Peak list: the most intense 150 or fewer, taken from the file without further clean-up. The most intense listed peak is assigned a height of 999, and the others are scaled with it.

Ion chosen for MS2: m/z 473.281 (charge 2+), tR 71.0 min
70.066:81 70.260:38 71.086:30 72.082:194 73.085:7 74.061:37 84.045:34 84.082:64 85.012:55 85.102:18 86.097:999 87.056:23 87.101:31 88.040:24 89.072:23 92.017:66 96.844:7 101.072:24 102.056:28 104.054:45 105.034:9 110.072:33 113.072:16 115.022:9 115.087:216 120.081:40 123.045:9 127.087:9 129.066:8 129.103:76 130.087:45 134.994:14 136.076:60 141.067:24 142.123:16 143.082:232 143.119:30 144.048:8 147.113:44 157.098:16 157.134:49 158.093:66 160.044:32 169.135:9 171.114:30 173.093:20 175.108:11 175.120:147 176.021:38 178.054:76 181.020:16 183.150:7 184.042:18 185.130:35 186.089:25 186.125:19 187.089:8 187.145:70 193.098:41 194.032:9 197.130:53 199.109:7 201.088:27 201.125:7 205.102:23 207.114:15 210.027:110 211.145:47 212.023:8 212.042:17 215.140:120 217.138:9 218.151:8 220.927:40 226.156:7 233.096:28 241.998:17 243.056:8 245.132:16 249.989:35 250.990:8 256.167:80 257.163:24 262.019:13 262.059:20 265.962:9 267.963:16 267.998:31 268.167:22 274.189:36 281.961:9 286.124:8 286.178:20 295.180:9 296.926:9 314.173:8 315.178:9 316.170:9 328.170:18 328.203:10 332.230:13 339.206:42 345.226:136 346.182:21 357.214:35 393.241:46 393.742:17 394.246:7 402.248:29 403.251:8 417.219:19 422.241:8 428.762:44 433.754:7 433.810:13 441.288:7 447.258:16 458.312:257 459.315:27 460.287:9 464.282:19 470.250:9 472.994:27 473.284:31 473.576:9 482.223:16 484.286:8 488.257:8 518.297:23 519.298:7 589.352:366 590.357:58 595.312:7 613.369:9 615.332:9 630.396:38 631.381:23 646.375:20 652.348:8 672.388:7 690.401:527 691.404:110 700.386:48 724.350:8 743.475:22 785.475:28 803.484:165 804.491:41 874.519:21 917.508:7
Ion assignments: imm. L/I at 86.097, y6 at 690.401, y5 at 589.352, y4 at 458.312, b2 at 143.082, a2 at 115.087, imm. V at 72.082, y7 at 803.484, y1 at 175.120, y3 at 345.226, LT internal at 215.140, y6 isotope at 691.404, b3 at 256.167, LT-28 internal at 187.145, y1-17 at 158.093, y5 isotope at 590.357, LT-18 internal at 197.130, AL-28 internal at 157.134, y7-18^2+ at 393.241, imm. M at 104.054, y8-18^2+ at 428.762, b4-18 at 339.206, y7 isotope at 804.491, imm. T at 74.061, y2 at 274.189, b4 at 357.214, AL internal at 185.130, precursor^2+ at 473.284, imm. L/I isotope at 87.101, AV internal at 171.114, AV-28 internal at 143.119, y7^2+ at 402.248, y7-18 at 785.475, TM internal at 233.096, y4 isotope at 459.315, y2-17 at 257.163, TM-28 internal at 205.102, ALT-18 internal at 268.167, y8 at 874.519, LTM internal at 346.182, ALT internal at 286.178, precursor-18^2+ at 464.282, ALTM internal at 417.219, LTM-18 internal at 328.170, y7-18^2+ isotope at 393.742, MI internal at 245.132, y3-17 at 328.203, b5-18 at 470.250, y5^2+ at 295.180, MIA internal at 316.170, MI-28 internal at 217.138, b5 at 488.257, imm. V isotope at 73.085, y7-18^2+ 2nd isotope at 394.246, y4-17 at 441.288
Candidate sequences:
1. AALTMIAVR	0.99
Modifications: none | Chemical formula: C41H76N12O11S | Bonds covered: 8 of 8 | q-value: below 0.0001 | Observed mass: 944.547 Da | Order not fixed by the main ion series: none
Further peaks fit a co-eluting peptide: NAAEIASQLADGKK, 3+, precursor 472.59. Ions: y1 at 147.113, b2 at 186.089, y3 at 332.230, y4 at 447.258, y5 at 518.297, y6 at 631.381, y9 at 917.508

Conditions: Proteins were cut into peptides with trypsin. The instrument was Q Exactive.